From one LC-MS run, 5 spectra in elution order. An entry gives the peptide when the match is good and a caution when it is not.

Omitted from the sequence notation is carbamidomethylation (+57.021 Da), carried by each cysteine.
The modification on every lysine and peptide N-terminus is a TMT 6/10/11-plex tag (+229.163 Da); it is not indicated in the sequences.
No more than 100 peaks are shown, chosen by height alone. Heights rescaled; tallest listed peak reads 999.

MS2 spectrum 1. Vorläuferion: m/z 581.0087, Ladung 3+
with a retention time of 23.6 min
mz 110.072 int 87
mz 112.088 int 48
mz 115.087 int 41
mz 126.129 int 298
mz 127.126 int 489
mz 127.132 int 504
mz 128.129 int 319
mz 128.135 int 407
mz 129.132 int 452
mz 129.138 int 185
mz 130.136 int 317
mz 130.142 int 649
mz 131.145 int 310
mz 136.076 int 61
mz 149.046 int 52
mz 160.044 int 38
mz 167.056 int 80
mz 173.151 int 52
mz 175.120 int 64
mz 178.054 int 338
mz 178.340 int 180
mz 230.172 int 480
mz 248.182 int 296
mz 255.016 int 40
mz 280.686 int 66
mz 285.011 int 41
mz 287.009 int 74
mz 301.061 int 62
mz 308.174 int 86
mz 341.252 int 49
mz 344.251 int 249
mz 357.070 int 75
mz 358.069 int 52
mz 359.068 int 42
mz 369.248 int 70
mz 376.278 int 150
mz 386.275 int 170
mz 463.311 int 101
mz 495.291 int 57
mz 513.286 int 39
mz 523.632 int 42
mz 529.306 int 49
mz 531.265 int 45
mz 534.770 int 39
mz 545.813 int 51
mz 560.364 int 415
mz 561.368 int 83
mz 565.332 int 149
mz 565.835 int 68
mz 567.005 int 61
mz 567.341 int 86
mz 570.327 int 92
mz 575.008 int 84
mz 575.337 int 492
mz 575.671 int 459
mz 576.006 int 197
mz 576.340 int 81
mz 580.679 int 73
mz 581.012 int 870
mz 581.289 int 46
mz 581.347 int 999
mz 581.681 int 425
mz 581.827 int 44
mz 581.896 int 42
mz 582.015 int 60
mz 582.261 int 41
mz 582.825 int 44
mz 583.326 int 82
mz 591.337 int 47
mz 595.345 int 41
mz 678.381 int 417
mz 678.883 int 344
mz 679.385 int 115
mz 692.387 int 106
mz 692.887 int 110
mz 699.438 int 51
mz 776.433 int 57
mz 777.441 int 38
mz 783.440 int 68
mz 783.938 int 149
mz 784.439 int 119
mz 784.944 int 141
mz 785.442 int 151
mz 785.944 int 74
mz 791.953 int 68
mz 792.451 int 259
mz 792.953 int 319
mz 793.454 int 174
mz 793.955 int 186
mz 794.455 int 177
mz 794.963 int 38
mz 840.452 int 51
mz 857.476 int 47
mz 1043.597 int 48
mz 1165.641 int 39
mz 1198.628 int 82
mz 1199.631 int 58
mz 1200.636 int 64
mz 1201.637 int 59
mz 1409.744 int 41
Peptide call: RPEASSPARPSK - 99%
Error: -0.3 ppm
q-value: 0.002
Protein match: Receptor-type tyrosine-protein phosphatase N2 (PTPRN2, Q92932)
Peak labels:
581.347 → prec(3+) 13C
581.012 → prec(3+)
130.142 → reporter
127.132 → reporter
575.337 → prec-17(3+)
127.126 → reporter
230.172 → whole tag
575.671 → prec-17(3+) 13C
129.132 → reporter
581.681 → prec(3+) 13C2
678.381 → y11(2+)
560.364 → y3
128.135 → reporter
678.883 → y11(2+) 13C
128.129 → reporter
130.136 → reporter
131.145 → reporter
126.129 → reporter
576.006 → prec-17(3+) 13C2
129.138 → reporter
386.275 → b1
376.278 → y1
565.332 → y9(2+)
679.385 → y11(2+) 13C2
463.311 → y2
575.008 → prec-18(3+)
561.368 → y3 13C
576.340 → prec-17(3+) 13C3
565.835 → y9(2+) 13C
280.686 → y3(2+)
582.015 → prec(3+) 13C3
840.452 → b6-17
699.438 → y4-17
112.088 → Imm-R-17
857.476 → b6
591.337 → b9(2+)
595.345 → b3-17
513.286 → b8(2+)

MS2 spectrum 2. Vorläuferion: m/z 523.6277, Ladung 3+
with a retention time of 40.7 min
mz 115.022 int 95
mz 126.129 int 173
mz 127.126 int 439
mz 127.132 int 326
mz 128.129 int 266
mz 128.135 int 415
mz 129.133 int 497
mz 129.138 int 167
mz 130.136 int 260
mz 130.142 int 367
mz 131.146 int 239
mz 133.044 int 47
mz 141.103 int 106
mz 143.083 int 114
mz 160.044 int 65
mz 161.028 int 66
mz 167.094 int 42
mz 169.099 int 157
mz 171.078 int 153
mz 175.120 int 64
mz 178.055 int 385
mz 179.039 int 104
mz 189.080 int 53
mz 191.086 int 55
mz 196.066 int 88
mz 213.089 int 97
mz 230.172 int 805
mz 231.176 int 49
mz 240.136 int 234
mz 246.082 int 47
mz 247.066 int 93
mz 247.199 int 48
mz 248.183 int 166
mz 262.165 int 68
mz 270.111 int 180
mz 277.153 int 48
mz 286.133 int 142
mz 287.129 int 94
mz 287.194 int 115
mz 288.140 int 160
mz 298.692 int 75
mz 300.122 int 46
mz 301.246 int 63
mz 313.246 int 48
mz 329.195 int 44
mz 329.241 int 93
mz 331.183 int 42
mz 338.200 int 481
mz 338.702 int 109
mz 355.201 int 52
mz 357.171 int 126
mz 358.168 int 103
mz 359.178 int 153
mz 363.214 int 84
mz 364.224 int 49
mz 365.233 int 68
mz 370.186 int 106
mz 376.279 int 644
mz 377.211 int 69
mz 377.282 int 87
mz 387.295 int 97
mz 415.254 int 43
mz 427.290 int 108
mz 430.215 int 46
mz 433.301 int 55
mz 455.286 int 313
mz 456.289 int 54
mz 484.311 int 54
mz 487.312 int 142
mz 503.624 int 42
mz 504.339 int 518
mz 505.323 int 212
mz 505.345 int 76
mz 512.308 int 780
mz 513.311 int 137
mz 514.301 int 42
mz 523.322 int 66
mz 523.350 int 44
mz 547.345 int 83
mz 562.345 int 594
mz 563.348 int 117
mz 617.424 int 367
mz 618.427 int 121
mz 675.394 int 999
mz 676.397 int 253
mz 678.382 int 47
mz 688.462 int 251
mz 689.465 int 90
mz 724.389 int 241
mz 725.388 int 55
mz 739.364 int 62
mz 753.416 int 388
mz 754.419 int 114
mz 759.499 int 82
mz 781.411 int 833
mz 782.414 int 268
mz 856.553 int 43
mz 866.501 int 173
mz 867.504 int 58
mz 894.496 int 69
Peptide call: AHDADLGINGK - 50%
Peak labels:
230.172 → whole tag
376.279 → y1
129.133 → reporter
127.126 → reporter
128.135 → reporter
130.142 → reporter
127.132 → reporter
128.129 → reporter
130.136 → reporter
131.146 → reporter
126.129 → reporter
129.138 → reporter
370.186 → b5(2+)
377.282 → y1 13C
547.345 → y3
739.364 → b5
433.301 → y2
231.176 → whole tag 13C
277.153 → b3(2+)

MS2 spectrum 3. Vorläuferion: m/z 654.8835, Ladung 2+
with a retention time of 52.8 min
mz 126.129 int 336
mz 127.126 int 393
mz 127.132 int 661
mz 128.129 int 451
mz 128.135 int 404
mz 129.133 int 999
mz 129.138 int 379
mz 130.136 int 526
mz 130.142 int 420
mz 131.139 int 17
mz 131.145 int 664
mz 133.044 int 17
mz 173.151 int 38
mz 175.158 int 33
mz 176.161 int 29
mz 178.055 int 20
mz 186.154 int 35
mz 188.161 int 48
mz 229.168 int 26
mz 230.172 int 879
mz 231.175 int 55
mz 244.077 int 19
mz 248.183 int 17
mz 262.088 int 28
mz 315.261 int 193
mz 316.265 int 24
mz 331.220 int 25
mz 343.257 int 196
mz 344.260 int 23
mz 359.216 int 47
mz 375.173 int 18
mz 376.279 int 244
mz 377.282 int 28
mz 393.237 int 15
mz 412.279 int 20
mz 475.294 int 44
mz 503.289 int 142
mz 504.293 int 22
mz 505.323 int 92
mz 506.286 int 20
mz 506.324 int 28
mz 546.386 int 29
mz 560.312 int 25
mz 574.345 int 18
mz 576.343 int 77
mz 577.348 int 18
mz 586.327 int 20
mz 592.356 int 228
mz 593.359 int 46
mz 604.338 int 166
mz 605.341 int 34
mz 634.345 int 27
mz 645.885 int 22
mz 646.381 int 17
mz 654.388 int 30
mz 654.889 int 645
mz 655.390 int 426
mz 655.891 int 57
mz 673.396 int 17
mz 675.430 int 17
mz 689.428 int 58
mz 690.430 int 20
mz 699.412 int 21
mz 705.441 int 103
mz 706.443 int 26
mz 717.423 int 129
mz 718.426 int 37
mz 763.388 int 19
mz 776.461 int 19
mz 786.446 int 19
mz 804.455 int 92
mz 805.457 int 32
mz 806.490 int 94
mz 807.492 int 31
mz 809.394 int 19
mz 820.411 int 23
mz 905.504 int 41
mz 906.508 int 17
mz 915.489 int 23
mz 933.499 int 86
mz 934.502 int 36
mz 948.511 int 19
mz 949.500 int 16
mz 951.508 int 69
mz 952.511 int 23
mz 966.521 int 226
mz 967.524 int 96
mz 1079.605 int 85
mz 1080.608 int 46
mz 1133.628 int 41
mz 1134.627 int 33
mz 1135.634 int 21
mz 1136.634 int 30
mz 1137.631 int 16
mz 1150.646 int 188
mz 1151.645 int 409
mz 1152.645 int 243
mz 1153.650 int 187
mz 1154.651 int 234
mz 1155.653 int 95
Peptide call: EFQEGLK - 90%
Error: +2.6 ppm
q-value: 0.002
Protein match: Cholinesterase (BCHE, P06276)
Peak labels:
129.133 → reporter
230.172 → whole tag
131.145 → reporter
127.132 → reporter
654.889 → prec(2+)
130.136 → reporter
128.129 → reporter
655.390 → prec(2+) 13C
130.142 → reporter
128.135 → reporter
127.126 → reporter
129.138 → reporter
126.129 → reporter
376.279 → y1
933.499 → b6
655.891 → prec(2+) 13C2
231.175 → whole tag 13C
359.216 → b1
905.504 → a6
934.502 → b6 13C
546.386 → y3
377.282 → y1 13C
634.345 → b3
331.220 → a1
915.489 → b6-18
820.411 → b5
645.885 → prec-18(2+)
506.286 → b2
763.388 → b4
131.139 → reporter
646.381 → prec-18(2+) 13C
675.430 → y4
906.508 → a6 13C

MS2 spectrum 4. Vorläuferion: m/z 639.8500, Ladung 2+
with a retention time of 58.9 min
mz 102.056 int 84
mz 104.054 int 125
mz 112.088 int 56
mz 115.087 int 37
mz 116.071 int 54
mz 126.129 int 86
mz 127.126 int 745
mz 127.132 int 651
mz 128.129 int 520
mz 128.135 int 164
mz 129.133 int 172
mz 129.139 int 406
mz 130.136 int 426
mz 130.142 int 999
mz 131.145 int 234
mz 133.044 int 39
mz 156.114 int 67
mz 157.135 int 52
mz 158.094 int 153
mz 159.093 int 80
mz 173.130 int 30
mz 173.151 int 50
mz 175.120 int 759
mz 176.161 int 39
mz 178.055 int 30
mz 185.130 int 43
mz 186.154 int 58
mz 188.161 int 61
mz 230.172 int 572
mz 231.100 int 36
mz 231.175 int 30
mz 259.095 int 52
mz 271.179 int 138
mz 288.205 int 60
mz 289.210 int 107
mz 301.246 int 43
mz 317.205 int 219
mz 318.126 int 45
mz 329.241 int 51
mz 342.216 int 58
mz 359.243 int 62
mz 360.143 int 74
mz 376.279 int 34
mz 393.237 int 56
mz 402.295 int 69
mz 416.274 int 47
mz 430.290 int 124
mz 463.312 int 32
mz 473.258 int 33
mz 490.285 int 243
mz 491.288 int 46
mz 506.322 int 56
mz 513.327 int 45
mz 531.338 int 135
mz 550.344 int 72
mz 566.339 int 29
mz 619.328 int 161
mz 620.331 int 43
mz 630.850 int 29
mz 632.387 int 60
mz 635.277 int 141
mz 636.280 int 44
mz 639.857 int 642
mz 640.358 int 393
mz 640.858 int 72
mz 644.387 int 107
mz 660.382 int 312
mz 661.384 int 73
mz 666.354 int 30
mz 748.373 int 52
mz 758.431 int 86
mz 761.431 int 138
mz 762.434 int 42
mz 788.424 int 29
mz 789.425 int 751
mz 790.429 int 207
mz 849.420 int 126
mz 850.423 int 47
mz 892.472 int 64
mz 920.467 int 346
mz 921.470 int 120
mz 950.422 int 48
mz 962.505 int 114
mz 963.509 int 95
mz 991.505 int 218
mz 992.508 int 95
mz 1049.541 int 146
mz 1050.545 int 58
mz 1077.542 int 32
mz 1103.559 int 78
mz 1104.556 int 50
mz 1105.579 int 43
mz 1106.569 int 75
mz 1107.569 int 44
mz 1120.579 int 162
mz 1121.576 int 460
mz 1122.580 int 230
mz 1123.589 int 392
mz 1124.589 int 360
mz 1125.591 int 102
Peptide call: SLTEEMALR - 99%
Error: +0.2 ppm
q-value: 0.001
Protein match: Dickkopf-related protein 3 (DKK3, Q9UBP4)
Peak labels:
130.142 → reporter
175.120 → y1
789.425 → b5
127.126 → reporter
127.132 → reporter
639.857 → prec(2+)
230.172 → whole tag
128.129 → reporter
130.136 → reporter
129.139 → reporter
640.358 → prec(2+) 13C
920.467 → b6
660.382 → b4
490.285 → y4
131.145 → reporter
317.205 → b1
991.505 → b7
790.429 → b5 13C
129.133 → reporter
128.135 → reporter
619.328 → y5
158.094 → y1-17
271.179 → y2-17
761.431 → a5
531.338 → b3
849.420 → y7
104.054 → Imm-M
430.290 → b2
921.470 → b6 13C
962.505 → y8
289.210 → a1
992.508 → b7 13C
963.509 → a7
126.129 → reporter
102.056 → Imm-E
360.143 → internal TEE
661.384 → b4 13C
640.858 → prec(2+) 13C2
402.295 → a2
892.472 → a6
359.243 → y3
288.205 → y2
632.387 → a4
342.216 → y3-17
112.088 → Imm-R-17
748.373 → y6
259.095 → internal EE
157.135 → internal AL-28
850.423 → y7 13C
491.288 → y4 13C
513.327 → b3-18
185.130 → internal AL
620.331 → y5 13C
762.434 → a5 13C
231.100 → internal TE
473.258 → y4-17
231.175 → whole tag 13C
630.850 → prec-18(2+)
Likely co-fragmented peptide: VSIDNWCR (2+), giving b2 416.274, y4 635.277, b4 644.387, b5 758.431, y7 950.422

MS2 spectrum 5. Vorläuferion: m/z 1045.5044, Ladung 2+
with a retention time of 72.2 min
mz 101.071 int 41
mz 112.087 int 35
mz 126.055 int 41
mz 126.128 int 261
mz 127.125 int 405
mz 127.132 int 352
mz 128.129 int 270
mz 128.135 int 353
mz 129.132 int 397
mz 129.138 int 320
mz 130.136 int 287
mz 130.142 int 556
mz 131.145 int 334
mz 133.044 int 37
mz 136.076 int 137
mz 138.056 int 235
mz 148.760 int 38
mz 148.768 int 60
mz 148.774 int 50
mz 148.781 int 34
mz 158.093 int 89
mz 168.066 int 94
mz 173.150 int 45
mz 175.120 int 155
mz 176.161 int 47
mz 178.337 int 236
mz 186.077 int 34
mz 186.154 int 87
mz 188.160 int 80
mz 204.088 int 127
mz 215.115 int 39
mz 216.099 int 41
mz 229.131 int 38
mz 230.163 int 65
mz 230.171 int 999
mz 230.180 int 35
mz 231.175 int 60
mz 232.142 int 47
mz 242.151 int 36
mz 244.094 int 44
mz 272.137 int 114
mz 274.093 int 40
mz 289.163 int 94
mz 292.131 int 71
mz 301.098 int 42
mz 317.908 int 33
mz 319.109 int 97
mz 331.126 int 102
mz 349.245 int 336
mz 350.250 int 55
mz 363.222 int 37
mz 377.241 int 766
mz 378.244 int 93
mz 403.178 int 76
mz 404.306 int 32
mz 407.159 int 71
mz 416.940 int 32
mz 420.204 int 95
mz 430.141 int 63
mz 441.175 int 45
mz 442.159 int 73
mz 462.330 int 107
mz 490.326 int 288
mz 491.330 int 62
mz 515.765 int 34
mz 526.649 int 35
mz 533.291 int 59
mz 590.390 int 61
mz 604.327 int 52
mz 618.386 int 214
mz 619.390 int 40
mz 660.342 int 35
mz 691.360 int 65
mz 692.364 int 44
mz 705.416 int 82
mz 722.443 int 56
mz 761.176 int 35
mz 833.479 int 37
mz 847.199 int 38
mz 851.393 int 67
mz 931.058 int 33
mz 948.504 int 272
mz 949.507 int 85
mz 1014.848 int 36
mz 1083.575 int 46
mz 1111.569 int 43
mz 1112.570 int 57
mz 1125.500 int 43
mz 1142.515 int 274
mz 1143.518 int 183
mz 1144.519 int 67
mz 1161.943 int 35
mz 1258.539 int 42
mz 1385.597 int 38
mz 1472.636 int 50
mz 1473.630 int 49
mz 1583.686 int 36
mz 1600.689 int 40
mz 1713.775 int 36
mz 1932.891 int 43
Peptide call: FIQSQDYQCSALMGGR - 99%
Error: +0.9 ppm
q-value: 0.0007
Protein match: Macrophage colony-stimulating factor 1 receptor (CSF1R, P07333)
Peak labels:
230.171 → whole tag
377.241 → b1
130.142 → reporter
127.125 → reporter
129.132 → reporter
128.135 → reporter
127.132 → reporter
349.245 → a1
131.145 → reporter
129.138 → reporter
490.326 → b2
130.136 → reporter
1142.515 → y10
948.504 → b6
128.129 → reporter
126.128 → reporter
618.386 → b3
1143.518 → y10 13C
175.120 → y1
136.076 → Imm-Y
272.137 → y3-17
462.330 → a2
331.126 → internal SQD
319.109 → internal CSA
420.204 → y4
289.163 → y3
378.244 → b1 13C
158.093 → y1-17
949.507 → b6 13C
705.416 → b4
403.178 → y4-17
292.131 → internal YQ
407.159 → internal QDY
1144.519 → y10 13C2
851.393 → y8
691.360 → y7
491.330 → b2 13C
590.390 → a3
231.175 → whole tag 13C
533.291 → y5
1112.570 → b7 13C
350.250 → a1 13C
604.327 → y6
1472.636 → y13
1473.630 → y13 13C
232.142 → y2
1083.575 → a7
244.094 → internal QD
692.364 → y7 13C
1111.569 → b7
301.098 → internal CSA-18
101.071 → Imm-Q
216.099 → internal QS
1600.689 → y14
619.390 → b3 13C
215.115 → y2-17
1385.597 → y12
133.044 → Imm-C(cam)
833.479 → b5
1713.775 → y15
242.151 → internal IQ
112.087 → Imm-R-17

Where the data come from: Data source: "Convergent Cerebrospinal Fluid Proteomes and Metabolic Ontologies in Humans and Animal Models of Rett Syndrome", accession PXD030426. Species in the dataset: Homo sapiens and Rattus norvegicus. Tissue lysed in 8 M urea Tris buffer with protease and phosphatase inhibitors, trypsin digested overnight, TMT labelled and pooled; analysed on Orbitrap Fusion Lumos. Proteins were cut into peptides with trypsin. The peptide ions were fragmented by HCD; the mass spectrometer was Orbitrap Fusion Lumos.